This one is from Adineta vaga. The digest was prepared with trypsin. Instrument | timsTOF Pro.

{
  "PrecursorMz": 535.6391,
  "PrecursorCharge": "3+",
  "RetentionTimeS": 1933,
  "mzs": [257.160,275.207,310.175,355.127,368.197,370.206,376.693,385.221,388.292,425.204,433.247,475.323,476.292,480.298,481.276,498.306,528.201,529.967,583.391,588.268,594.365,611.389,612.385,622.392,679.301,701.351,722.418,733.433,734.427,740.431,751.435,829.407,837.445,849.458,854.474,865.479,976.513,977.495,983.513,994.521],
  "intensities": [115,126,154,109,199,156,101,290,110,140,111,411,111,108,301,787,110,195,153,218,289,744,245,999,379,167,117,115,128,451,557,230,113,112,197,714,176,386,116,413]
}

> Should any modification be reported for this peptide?
No, there is none to report.

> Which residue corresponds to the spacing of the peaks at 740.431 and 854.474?
Here the gap is 114.043, a match for asparagine (N) with its residue mass of 114.043.

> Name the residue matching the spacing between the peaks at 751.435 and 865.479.
A gap of 114.044 fits asparagine (N), residue mass 114.043.

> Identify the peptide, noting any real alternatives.
KQQLLENEFSLKK (99%)

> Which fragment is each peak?
257.160 b2, 275.207 y2, 368.197 b3-NH3, 370.206 QQL internal, 385.221 b3, 388.292 y3, 433.247 y7^2+, 475.323 y4, 480.298 b4-H2O, 481.276 b4-NH3, 498.306 b4, 529.967 precursor-NH3^3+, 583.391 a5, 594.365 b5-NH3, 611.389 b5, 622.392 y5, 722.418 b6-H2O, 733.433 y6-H2O, 740.431 b6, 751.435 y6, 837.445 b7-NH3, 854.474 b7, 865.479 y7, 976.513 y8-H2O, 977.495 y8-NH3, 983.513 b8, 994.521 y8
Further peaks fit a co-eluting peptide: VPHNAC(+57.02)VQIYDYK (3+), giving 310.175 y2, 425.204 y3, 588.268 y4, 679.301 b6, 701.351 y5, 829.407 y6